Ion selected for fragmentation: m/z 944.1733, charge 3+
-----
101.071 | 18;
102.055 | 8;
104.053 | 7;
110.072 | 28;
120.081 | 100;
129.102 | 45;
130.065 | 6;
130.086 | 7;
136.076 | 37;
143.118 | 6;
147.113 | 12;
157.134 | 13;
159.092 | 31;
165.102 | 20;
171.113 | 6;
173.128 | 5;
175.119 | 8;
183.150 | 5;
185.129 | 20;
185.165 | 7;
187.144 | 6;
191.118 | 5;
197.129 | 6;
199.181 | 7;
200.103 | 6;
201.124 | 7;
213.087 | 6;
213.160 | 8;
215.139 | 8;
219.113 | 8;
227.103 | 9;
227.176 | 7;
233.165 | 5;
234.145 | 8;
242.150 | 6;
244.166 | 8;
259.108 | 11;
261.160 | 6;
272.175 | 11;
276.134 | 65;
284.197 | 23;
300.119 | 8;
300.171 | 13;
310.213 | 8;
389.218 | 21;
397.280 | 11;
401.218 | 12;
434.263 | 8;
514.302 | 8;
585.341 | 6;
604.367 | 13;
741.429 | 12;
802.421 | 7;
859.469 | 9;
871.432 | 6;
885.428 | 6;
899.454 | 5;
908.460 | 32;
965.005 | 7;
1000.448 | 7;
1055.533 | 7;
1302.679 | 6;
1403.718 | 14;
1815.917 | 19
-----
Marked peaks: 147.11 = y1; 234.15 = y2; 434.26 = y4; 604.37 = y6; 741.43 = y7; 1302.68 = y11; 1403.72 = y12; 802.42 = y14²⁺; 1815.92 = y16; 908.46 = y16²⁺; 965.01 = y17²⁺; 276.13 = b2; 389.22 = b3; 129.10 = y1-H2O; 130.09 = y1-NH3; 899.45 = y16-H2O²⁺; 259.11 = b2-NH3; 585.34 = b5-H2O; 143.12 = internal GL-CO; 171.11 = internal GL; 173.13 = internal SL-CO; 187.14 = internal LT-CO; 197.13 = internal LT-H2O; 199.18 = internal IL-CO; 201.12 = internal SL; 213.09 = internal PD; 215.14 = internal LT; 227.18 = internal IL; 242.15 = internal QI; 272.18 = internal LW-CO; 300.12 = internal PDS; 300.17 = internal LW; 401.22 = internal TLW; 514.30 = internal LTLW; 101.07 = imm Q; 102.06 = imm E; 110.07 = imm H; 120.08 = imm F; 159.09 = imm W
Likeliest peptide: FQILTLWLPDSLTTW[+31.9898]EIHGLSLSK
Posterior probability: 85%
Next best: anything else, 15%
Mods: dioxidation on W15 | Intensity explained: 70% | Cleavages seen: 12 of 23 | Residues the ladder does not order: F1-Q2, L4-W7, P9-D10, S11-L12, T14-I17, G19-L20, S21-L22

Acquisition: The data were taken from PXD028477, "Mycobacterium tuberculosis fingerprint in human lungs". The study's record names Homo sapiens and Mycobacterium tuberculosis H37Rv. Recorded for this sample: material: exhaled breath condensate; extract: total protein, trypsin digest. Proteolysis: trypsin. Instrument: Q Exactive HF-X.